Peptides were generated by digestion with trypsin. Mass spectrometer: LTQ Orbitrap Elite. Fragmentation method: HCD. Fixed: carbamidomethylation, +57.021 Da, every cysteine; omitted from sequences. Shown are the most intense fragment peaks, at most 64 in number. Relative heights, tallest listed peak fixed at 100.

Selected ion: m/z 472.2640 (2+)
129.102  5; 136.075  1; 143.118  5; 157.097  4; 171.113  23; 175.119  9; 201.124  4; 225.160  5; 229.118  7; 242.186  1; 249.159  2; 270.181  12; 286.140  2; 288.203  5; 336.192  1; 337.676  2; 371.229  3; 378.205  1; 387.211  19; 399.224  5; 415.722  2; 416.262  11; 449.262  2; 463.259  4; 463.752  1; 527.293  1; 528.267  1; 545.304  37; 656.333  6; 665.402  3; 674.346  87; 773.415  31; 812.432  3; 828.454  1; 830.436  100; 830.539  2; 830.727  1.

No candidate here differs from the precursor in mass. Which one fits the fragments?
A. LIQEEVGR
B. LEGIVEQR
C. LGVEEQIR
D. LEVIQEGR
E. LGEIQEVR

C (LGVEEQIR). For the b and y ions, the match counts are 3 for A, 3 for B, 14 for C, 3 for D and 6 for E.

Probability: 99%
Annotated peaks: 129.102 is internal-GV-28 | 143.118 is a2 | 157.097 is internal-GV | 171.113 is b2 | 175.119 is y1 | 201.124 is internal-VE-28 | 229.118 is internal-VE | 242.186 is a3 | 270.181 is b3 | 286.140 is internal-GVE | 288.203 is y2 | 337.676 is y5^2 | 371.229 is a4 | 378.205 is y6-18^2 | 387.211 is y6^2 | 399.224 is b4 | 415.722 is y7^2 | 416.262 is y3 | 463.259 is p-18^2 | 463.752 is p-17^2 | 527.293 is y4-18 | 528.267 is b5 | 545.304 is y4 | 674.346 is y5 | 773.415 is y6 | 812.432 is y7-18 | 830.436 is y7